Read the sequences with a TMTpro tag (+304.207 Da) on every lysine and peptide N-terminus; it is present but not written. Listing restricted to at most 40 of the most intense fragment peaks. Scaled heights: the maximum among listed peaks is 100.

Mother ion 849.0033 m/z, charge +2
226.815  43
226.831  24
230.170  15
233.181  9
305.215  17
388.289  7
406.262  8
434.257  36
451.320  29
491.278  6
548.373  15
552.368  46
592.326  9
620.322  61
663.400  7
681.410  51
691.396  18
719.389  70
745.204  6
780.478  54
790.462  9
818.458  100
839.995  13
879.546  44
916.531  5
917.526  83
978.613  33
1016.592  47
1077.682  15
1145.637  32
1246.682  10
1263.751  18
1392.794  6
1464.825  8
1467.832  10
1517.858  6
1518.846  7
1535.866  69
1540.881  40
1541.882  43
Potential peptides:
1. EGEVVVVETK (0.99)
Modified residues: only the fixed ones
Monoisotopic mass: 1695.9904 Da
Mass error: +1.0 ppm
Organism: Bdellovibrio bacteriovorus
Neutral mass: 1695.992 Da
Annotated peaks: 451.32 [y1 +K] | 552.37 [y2 +T] | 681.41 [y3 +E] | 780.48 [y4 +V] | 879.55 [y5 +V] | 978.61 [y6 +V] | 1077.68 [y7 +V] | 1263.75 [y9 +GE] | 434.26 [b1 +E] | 491.28 [b2 +G] | 620.32 [b3 +E] | 719.39 [b4 +V] | 818.46 [b5 +V] | 917.53 [b6 +V] | 1016.59 [b7 +V] | 1145.64 [b8 +E] | 1246.68 [b9 +T] | 663.40 [y3-H2O] | 406.26 [a1] | 592.33 [a3] | 691.40 [a4] | 790.46 [a5] | 840.00 [precursor-H2O^2+] | 305.22 [tag ion]

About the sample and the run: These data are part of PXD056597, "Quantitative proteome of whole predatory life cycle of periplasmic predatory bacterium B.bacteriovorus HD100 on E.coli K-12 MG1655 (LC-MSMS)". This sample is of Bdellovibrio bacteriovorus HD100 origin. Recorded for this sample: strain: HD100 and K-12 MG1655; material: cell pellet; genotype: wild type; medium: Ca/HEPES buffer. The digestion used trypsin. Data acquired on Orbitrap Fusion Lumos.